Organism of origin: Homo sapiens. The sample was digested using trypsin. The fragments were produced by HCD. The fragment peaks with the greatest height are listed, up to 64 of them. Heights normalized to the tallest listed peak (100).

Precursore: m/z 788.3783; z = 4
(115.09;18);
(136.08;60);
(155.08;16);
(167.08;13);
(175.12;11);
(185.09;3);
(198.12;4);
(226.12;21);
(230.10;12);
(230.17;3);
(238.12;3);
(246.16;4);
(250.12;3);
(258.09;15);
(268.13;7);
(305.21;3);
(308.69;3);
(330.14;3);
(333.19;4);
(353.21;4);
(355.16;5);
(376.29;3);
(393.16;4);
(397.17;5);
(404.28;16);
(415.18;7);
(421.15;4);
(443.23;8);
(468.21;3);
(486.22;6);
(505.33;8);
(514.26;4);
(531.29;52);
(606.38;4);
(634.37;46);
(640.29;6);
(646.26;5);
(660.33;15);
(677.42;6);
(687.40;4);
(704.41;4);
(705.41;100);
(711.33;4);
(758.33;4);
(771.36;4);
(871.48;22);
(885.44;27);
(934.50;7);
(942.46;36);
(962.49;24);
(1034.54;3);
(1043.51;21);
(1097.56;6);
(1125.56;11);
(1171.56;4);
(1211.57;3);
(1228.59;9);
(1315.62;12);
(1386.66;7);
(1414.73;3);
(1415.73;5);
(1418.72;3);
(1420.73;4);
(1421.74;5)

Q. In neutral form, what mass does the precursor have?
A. First m/z − 1.00728, then × 4: 3149.484 Da.

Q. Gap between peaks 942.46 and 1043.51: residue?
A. gap=101.05; residue=threonine (T); residue mass=101.05

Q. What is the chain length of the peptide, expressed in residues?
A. A total of 28 residues.

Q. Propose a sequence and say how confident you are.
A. {"[TMTpro]-VTEAPC[Carbamidomethyl]YPGAPSTEASGQTGPQEPTSAR": "99%"}

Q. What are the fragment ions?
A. Y immonium (136.08), int PG (155.08), int PS-H2O (167.08), y1 (175.12), int PS (185.09), int PQ-CO (198.12), int PQ (226.12), int PC[Carbamidomethyl]-CO (230.10), y2 (246.16), int PC[Carbamidomethyl] (258.09), intact tag (305.21), y3 (333.19), int PQE (355.16), a1 (376.29), b1 (404.28), int PSTE (415.18), int PC[Carbamidomethyl]Y (421.15), y8++ (443.23), int PSTEA (486.22), b2 (505.33), y5-NH3 (514.26), y5 (531.29), a3 (606.38), b3 (634.37), int PQEPTS (640.29), int PC[Carbamidomethyl]YPGA (646.26), y6 (660.33), a4 (677.42), b4-H2O (687.40), b4 (705.41), y7-NH3 (771.36), y8 (885.44), a6 (934.50), y9 (942.46), b6 (962.49), y10 (1043.51), a7 (1097.56), b7 (1125.56), y11 (1171.56), y12-NH3 (1211.57), y12 (1228.59), y13 (1315.62), y14 (1386.66)

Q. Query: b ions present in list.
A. b1, b2, b3, b4, b6 and b7.

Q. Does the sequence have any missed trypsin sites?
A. None present.

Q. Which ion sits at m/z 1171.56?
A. m/z: 1171.56 | Ion: y11 | Description: the last 11 residues (QTGPQEPTSAR), charge 1+

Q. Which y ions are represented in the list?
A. y1, y2, y3, y5, y6, y8, y9, y10, y11, y12, y13 and y14.